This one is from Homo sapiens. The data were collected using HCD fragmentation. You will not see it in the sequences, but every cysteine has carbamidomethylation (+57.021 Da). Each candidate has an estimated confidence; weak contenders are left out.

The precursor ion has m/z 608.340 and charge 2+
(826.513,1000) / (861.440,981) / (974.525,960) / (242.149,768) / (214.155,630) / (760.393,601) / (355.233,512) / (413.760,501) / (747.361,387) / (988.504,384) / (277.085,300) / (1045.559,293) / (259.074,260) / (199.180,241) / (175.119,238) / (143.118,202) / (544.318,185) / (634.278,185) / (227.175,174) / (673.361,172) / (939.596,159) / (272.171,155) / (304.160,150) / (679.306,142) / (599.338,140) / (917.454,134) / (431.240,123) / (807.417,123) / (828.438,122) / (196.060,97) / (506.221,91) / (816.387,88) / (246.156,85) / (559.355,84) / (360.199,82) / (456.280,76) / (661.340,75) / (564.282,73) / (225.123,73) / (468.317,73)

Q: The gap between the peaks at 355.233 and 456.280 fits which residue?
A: gap=101.047; residue=threonine (T); residue mass=101.048

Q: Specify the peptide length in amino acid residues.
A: Residues: 11.

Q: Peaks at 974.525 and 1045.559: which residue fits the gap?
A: Subtraction gives 71.034, which matches the residue mass of alanine (A) (71.037).

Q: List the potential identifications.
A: (ac)-KALTSELANAR
Reliability: 99%

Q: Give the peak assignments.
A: 143.118 is a1, 175.119 is y1, 214.155 is a2, 225.123 is b2-NH3, 242.149 is b2, 246.156 is y2, 355.233 is b3, 360.199 is y3, 431.240 is y4, 456.280 is b4, 544.318 is y5, 599.338 is precursor-H2O++, 673.361 is y6, 760.393 is y7, 861.440 is y8, 974.525 is y9, 1045.559 is y10

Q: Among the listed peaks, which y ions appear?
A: y1, y2, y3, y4, y5, y6, y7, y8, y9 and y10.

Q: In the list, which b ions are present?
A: b2, b3 and b4.